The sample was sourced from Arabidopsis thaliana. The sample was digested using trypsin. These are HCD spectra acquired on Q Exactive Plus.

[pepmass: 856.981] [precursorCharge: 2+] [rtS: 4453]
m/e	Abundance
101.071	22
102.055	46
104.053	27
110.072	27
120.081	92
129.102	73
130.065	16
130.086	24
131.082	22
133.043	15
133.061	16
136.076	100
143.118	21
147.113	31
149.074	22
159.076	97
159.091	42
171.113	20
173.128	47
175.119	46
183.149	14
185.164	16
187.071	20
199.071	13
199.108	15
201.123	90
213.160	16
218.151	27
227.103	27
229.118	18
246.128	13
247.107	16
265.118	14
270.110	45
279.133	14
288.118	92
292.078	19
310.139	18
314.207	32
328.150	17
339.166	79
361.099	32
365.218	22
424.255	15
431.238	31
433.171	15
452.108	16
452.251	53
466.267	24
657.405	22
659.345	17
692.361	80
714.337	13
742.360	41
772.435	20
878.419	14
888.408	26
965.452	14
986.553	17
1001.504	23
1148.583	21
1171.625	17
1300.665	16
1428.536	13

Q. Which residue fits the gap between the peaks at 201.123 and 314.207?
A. Taking the difference yields 113.084, in agreement with leucine or isoleucine (L/I), residue mass 113.084.

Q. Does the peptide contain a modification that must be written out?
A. No, there is none to report.

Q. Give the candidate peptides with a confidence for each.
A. {"SLLVENATIDQLGIAR": "confident"}

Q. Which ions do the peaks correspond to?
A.
175.12 → y1
657.41 → y6
772.44 → y7
986.55 → y9
1171.63 → y11
1300.67 → y12
201.12 → b2
314.21 → b3
173.13 → a2
101.07 → imm. Q
102.06 → imm. E

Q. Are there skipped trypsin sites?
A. The peptide contains none.

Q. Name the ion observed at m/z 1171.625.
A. That peak, m/z 1171.625, is y11: the last 11 residues (NATIDQLGIAR), charge 1+.

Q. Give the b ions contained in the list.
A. b2 and b3.

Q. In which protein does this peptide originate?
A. Chaperonin 60 subunit alpha 1, chloroplastic (CPN60A1, P21238), residues 350 to 365; number of other genes with the same peptide: 1.